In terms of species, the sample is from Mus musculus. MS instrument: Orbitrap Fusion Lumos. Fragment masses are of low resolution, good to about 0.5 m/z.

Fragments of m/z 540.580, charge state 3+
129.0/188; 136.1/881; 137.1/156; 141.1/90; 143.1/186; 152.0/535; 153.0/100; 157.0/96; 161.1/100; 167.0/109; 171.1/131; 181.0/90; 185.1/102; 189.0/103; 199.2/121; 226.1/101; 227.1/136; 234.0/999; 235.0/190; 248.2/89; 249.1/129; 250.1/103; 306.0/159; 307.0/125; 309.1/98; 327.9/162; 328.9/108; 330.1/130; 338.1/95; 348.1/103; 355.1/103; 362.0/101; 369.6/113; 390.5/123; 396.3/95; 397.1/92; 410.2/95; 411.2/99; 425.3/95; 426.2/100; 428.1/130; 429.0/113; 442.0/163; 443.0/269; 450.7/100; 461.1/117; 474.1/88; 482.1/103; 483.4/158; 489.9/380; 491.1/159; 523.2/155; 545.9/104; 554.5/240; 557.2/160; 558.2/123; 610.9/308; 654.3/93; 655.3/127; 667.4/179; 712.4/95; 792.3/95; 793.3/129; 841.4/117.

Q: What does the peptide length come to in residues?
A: 14 amino acid residues.

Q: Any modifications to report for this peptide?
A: Yes. Modification(s): phosphorylation on S13.

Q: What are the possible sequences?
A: GMIIEHEGDRPAS[Phospho]K
Assignment confidence: confident, 99%

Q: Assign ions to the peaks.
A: a2+ (161.1), b2-H2O+ (171.1), b2+ (189.0), y4+ (482.1), y9-H3PO4++ (489.9), y11-H3PO4++ (610.9)

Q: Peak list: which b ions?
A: b2.

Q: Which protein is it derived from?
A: Sodium/calcium exchanger 1 (Slc8a1, P70414), residues 270 to 283.

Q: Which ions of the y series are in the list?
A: y4.